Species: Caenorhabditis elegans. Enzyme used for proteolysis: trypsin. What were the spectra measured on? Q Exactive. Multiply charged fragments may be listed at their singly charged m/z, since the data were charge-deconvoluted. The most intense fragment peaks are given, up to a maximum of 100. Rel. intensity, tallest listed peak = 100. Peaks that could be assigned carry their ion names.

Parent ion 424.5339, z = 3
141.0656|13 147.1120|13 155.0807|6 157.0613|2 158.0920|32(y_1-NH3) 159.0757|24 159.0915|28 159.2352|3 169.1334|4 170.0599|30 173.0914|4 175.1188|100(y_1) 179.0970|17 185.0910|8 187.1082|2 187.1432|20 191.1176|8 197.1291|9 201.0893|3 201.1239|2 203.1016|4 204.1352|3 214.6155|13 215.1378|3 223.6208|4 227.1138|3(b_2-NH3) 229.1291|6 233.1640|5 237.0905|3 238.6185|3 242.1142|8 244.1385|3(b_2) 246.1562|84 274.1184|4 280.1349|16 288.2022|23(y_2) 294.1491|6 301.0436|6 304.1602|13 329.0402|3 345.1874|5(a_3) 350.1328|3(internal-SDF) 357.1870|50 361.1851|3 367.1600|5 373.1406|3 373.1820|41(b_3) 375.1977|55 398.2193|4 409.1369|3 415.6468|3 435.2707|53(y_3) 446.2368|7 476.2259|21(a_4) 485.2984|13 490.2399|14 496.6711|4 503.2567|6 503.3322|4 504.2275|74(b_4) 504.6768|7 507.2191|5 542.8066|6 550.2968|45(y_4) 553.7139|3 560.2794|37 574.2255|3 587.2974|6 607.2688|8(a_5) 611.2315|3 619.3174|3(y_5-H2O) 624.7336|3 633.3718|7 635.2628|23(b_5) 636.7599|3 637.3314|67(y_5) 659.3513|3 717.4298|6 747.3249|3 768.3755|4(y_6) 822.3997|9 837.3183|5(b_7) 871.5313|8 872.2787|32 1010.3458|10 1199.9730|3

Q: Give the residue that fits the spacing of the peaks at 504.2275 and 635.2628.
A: The separation is 131.0353, consistent with methionine (M) at residue mass 131.0405.

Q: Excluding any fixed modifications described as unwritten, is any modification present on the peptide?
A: Modifications to report: none.

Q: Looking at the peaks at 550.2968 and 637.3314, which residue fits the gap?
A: gap=87.0346; residue=serine (S); residue mass=87.0320

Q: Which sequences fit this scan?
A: SREMMSDFIR, confident